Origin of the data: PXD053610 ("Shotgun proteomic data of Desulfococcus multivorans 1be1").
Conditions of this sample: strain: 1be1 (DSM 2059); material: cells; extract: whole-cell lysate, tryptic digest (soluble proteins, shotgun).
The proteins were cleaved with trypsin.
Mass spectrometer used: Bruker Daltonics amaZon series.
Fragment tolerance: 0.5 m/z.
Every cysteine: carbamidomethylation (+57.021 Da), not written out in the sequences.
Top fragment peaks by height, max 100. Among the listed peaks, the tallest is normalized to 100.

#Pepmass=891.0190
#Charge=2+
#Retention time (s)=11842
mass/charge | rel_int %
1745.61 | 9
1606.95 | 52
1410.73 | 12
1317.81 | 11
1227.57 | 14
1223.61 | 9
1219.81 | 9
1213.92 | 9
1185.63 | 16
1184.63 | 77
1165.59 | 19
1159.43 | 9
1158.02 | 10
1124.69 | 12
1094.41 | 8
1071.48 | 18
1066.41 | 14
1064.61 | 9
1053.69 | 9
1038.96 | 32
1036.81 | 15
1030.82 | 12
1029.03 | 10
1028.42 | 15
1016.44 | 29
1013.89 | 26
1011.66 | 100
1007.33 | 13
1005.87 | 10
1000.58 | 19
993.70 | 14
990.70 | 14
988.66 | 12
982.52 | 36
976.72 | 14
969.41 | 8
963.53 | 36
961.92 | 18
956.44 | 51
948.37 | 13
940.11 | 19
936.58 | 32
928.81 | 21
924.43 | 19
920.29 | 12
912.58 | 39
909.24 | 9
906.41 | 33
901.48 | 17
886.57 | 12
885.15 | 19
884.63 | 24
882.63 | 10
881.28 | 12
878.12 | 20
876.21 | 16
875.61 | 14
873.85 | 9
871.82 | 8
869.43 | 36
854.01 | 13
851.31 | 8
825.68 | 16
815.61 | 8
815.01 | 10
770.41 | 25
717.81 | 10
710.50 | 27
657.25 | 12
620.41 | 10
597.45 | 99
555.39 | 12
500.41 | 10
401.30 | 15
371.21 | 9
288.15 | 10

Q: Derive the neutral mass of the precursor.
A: 1780.023 Da = 2 × (m/z − 1.00728).

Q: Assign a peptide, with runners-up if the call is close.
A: EIADLDIVSDLPVLIR
Est. probability: 0.99

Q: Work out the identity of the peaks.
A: 288.15 is y2+; 401.30 is y3+; 500.41 is y4+; 597.45 is y5+; 710.50 is y6+; 825.68 is y7+; 912.58 is y8+; 1011.66 is y9+; 1124.69 is y10+; 620.41 is y11++; 657.25 is b6+; 770.41 is b7+; 869.43 is b8+; 956.44 is b9+; 1071.48 is b10+; 1184.63 is b11+; 1606.95 is b15+; 1185.63 is b11+ 13C